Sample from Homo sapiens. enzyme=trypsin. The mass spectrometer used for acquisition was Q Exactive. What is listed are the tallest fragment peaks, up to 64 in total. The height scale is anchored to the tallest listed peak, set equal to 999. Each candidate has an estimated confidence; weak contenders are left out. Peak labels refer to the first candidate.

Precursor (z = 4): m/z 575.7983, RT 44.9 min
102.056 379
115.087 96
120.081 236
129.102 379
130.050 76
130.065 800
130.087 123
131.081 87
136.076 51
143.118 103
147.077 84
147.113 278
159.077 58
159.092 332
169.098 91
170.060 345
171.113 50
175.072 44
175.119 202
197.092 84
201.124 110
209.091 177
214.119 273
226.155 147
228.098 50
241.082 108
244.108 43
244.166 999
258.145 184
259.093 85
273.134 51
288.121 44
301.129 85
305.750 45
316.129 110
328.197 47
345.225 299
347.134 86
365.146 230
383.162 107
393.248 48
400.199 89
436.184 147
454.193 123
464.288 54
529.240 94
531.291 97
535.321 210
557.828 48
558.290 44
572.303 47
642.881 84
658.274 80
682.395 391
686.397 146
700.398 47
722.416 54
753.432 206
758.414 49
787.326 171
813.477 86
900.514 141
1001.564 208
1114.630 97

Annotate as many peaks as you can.
147.113,y1+
244.166,y2+
572.303,y5+
700.398,y6+
813.477,y7+
900.514,y8+
1001.564,y9+
557.828,y10++
642.881,y12++
686.397,y13++
214.119,b2+
400.199,b3+
529.240,b4+
787.326,b6+
129.102,y1-H2O+
130.087,y1-NH3+
226.155,y2-H2O+
682.395,y6-H2O+
197.092,b2-NH3+
258.145,int(SGL)
102.056,E immonium
159.092,W immonium

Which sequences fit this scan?
VNWEEEAASGLLTSLKDNVPK, 99%